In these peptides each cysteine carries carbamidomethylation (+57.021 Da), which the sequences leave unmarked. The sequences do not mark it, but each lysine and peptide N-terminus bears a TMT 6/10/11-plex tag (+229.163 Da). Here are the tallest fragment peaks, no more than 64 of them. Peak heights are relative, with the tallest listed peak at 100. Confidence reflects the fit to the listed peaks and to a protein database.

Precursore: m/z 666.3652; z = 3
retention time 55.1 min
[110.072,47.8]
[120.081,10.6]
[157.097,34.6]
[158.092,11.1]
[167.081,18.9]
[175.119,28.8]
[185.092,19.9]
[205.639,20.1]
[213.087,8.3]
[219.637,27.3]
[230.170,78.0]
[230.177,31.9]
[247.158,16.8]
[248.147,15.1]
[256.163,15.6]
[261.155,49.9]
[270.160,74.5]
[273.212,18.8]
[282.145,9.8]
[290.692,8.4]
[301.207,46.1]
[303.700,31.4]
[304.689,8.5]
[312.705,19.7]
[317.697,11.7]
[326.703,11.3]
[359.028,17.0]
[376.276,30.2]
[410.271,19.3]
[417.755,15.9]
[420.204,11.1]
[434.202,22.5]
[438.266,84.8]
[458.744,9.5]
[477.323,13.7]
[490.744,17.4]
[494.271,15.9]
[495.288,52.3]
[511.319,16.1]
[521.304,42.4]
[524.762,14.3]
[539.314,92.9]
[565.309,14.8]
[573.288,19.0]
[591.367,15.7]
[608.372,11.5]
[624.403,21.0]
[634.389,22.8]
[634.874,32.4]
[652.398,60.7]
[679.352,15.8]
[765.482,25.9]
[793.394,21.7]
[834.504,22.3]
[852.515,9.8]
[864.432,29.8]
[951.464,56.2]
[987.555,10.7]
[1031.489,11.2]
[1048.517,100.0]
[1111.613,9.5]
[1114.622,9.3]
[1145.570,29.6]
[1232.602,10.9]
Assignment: AHTLLSPPSANNATFAR 99%
Theoretical neutral mass: 1996.0693 Da | Share of listed intensity explained: 76% | Backbone bonds with an ion: 14 of 16 | Taxon: Homo sapiens | Stretches of unproven order: T14-A16
Labelled peaks:
175.119: y(1)
494.271: y(4)
565.309: y(5)
679.352: y(6)
793.394: y(7)
864.432: y(8)
951.464: y(9)
1048.517: y(10)
524.762: y(10)++
1145.570: y(11)
573.288: y(11)++
1232.602: y(12)
301.207: b(1)
438.266: b(2)
219.637: b(2)++
539.314: b(3)
270.160: b(3)++
652.398: b(4)
326.703: b(4)++
765.482: b(5)
852.515: b(6)
158.092: y(1)-NH3
1031.489: y(10)-NH3
521.304: b(3)-H2O
261.155: b(3)-H2O++
634.389: b(4)-H2O
317.697: b(4)-H2O++
834.504: b(6)-H2O
417.755: b(6)-H2O++
273.212: a(1)
410.271: a(2)
511.319: a(3)
624.403: a(4)
157.097: int(SP-CO)
167.081: int(SP-H2O)
185.092: int(SP)
282.145: int(SPP)
434.202: int(NATF)
110.072: H immonium
120.081: F immonium
230.170: whole tag

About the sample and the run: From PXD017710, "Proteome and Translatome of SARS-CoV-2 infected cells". The biological source of the sample is Homo sapiens. Conditions of this sample: run type: fraction series; material: cells; fraction: 7. The sample was digested using trypsin. Tandem mass spectra were obtained on Q Exactive HF by means of HCD fragmentation.